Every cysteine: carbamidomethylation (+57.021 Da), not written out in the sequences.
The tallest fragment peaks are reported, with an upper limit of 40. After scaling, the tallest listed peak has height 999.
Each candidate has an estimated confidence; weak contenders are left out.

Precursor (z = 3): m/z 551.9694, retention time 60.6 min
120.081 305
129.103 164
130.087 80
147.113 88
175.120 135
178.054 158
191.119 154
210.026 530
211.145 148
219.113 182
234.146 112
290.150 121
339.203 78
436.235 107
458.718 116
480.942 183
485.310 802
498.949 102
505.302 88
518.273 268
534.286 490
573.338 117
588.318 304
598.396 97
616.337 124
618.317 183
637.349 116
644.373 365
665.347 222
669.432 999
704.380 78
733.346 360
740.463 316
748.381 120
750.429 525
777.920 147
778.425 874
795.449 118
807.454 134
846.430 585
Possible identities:
* VFDRFIKDQASISK	0.99
Modifications: none
Elemental formula: C75H120N20O22
Theoretical neutral mass: 1652.8886 Da
Bonds covered: 9 of 13
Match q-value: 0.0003
Source protein: AB hydrolase-1 domain-containing protein (CHLRE_06g278119v5, A0A2K3DNW7)
Protein positions: 49-62
Ions assigned:
mz,ion
120.081,imm. F
129.103,y1-H2O
130.087,y1-NH3
147.113,y1
234.146,y2
505.302,y5
518.273,b4
616.337,y6-NH3
637.349,a5
665.347,b5
704.380,y12++
748.381,y7
750.429,a6
777.920,y13++
778.425,b6

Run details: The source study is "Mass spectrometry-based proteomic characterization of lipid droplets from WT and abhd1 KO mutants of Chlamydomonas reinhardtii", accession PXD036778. Derived from Chlamydomonas reinhardtii. Enzymatic digestion was performed using trypsin. Instrument: Q Exactive HF.